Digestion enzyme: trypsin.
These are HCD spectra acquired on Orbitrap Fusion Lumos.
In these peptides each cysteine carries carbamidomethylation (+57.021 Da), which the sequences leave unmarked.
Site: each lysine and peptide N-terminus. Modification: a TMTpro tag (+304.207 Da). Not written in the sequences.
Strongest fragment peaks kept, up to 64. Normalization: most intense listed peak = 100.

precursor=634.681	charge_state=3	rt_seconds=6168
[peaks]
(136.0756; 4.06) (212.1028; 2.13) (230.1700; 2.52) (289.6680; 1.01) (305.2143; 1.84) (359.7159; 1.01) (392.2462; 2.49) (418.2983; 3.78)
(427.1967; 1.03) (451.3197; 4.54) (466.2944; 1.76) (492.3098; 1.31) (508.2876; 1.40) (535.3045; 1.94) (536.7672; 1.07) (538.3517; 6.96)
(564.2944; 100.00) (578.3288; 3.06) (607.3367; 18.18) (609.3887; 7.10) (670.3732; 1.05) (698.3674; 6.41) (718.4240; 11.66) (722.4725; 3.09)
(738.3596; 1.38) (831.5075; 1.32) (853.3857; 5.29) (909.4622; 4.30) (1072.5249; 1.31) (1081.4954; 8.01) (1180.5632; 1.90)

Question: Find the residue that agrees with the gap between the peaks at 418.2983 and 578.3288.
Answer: The two peaks differ by 160.0305; this matches cysteine (C) with carbamidomethylation, residue mass 160.0306.

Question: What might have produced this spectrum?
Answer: ICCDLDVLASK, almost certain

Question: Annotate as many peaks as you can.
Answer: cleaved tag = 305.21, b1+ = 418.30, y1+ = 451.32, y2+ = 538.35, b2+ = 578.33, y3+ = 609.39, y4+ = 722.47, b3+ = 738.36, b4+ = 853.39, b6+ = 1081.50, b7+ = 1180.56

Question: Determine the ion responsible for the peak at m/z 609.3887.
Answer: m/z 609.3887, ion y3+, the last 3 residues (ASK), charge 1+.

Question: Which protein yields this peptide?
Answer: Propionyl-CoA carboxylase beta chain, mitochondrial (PCCB, P05166), residues 515 to 525.

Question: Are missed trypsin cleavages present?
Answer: Missed cleavages: none.